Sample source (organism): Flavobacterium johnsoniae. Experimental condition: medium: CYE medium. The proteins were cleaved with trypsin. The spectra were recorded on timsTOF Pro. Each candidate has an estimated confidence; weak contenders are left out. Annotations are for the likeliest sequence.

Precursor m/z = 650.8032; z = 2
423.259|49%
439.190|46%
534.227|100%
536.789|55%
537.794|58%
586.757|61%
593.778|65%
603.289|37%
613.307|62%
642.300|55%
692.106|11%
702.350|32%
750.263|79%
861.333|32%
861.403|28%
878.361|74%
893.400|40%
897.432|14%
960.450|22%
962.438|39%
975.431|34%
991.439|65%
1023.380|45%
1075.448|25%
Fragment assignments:
423.26 → y3 +IYK
960.45 → y8
1075.45 → y9 +D
586.76 → y10²⁺ +P
878.36 → b8
991.44 → b9 +I
861.33 → b8-NH3
642.30 → precursor-NH3²⁺
Proposed sequence: KPDGSDYDIYK, 0.99
Chemical formula: C58H85N13O21; Error: -5.0 ppm; Share of listed intensity explained: 34%; Bonds covered: 5 of 10; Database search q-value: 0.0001